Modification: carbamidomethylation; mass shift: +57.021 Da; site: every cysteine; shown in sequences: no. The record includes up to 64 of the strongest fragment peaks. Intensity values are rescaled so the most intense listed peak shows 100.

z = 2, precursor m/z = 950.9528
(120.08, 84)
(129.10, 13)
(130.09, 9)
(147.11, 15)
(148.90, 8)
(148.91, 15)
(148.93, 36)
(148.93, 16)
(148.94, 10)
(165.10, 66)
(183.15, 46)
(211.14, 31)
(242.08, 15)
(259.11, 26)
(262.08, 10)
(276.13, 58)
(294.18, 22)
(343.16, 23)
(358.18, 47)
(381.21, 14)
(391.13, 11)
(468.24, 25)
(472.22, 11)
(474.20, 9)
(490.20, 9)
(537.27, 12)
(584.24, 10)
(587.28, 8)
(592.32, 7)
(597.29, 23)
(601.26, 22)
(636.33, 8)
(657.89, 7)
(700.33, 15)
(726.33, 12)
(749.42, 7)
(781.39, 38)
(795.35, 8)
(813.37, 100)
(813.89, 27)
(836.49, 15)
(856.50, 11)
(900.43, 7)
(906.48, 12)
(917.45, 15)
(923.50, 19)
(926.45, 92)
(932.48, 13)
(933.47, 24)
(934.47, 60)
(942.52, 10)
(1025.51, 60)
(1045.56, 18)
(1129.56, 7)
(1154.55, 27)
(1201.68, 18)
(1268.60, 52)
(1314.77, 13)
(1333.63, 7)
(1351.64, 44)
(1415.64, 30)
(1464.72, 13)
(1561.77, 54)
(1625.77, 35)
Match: FQPLM[+15.9949]NEVISEESSFK
Match confidence: 0.99
Formula: C84H129N19O29S | Share of listed intensity explained: 59% | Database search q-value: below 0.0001 | Stretches of unproven order: F1-Q2, P3-L4, I9-S10
Fragment ions:
120.08,immonium F
129.10,y_1-H2O
130.09,y_1-NH3
147.11,y_1
183.15,internal-PL-CO
211.14,internal-PL
259.11,b_2-NH3
262.08,internal-M[+15.9949]N
276.13,b_2
294.18,y_2
343.16,internal-NEV
358.18,internal-PLM[+15.9949]
381.21,y_3
391.13,internal-M[+15.9949]NE
468.24,y_4
472.22,internal-PLM[+15.9949]N
490.20,internal-M[+15.9949]NEV
597.29,y_5
601.26,internal-PLM[+15.9949]NE
700.33,internal-PLM[+15.9949]NEV
726.33,y_6
795.35,y_7-H2O
926.45,y_8
1025.51,y_9
1154.55,y_10
1268.60,y_11
1351.64,y_12-CH4SO
1415.64,y_12
1464.72,y_13-CH4SO
1561.77,y_14-CH4SO
1625.77,y_14

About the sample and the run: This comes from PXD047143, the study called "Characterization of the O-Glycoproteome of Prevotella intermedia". Organism(s): Prevotella intermedia ATCC 25611 = DSM 20706. The sample: strain: ATCC 25611. For digestion, trypsin was used. Data acquired on Orbitrap Fusion Lumos.